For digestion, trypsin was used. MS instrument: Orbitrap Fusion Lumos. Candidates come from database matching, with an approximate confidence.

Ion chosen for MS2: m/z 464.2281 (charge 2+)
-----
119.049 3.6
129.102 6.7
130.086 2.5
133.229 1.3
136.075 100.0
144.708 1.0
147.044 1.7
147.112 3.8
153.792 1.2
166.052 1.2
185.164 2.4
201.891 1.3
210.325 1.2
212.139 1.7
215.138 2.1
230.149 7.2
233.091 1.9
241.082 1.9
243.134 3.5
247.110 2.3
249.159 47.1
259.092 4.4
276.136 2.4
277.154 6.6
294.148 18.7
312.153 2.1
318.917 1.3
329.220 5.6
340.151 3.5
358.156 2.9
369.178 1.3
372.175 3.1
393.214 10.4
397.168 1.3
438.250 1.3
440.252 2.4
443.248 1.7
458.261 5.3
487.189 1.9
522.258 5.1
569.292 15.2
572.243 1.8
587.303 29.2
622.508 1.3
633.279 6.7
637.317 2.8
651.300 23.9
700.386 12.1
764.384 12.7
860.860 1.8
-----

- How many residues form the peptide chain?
  7 residues in total.

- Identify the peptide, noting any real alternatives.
  YLEEVM(ox)K - 99%

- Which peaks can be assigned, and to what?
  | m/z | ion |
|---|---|
| 129.102 | y1-H2O |
| 130.086 | y1-NH3 |
| 136.075 | imm(Y) |
| 147.112 | y1 |
| 215.138 | int. LE-CO |
| 230.149 | y2-CH4SO |
| 241.082 | int. EE-H2O |
| 243.134 | int. LE |
| 247.110 | int. VM(ox) |
| 249.159 | a2 |
| 259.092 | int. EE |
| 276.136 | y2-H2O |
| 277.154 | b2 |
| 294.148 | y2 |
| 329.220 | y3-CH4SO |
| 372.175 | int. LEE |
| 393.214 | y3 |
| 458.261 | y4-CH4SO |
| 522.258 | y4 |
| 587.303 | y5-CH4SO |
| 651.300 | y5 |
| 700.386 | y6-CH4SO |
| 764.384 | y6 |

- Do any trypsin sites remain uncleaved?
  No missed cleavages.

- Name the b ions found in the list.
  b2.

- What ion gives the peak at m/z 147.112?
  The ion y1 gives the peak at m/z 147.112; it corresponds to the last residue (K), charge 1+.

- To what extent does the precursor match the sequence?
  Taking 464.2282 as the calculated m/z, the error equals -0.3 ppm.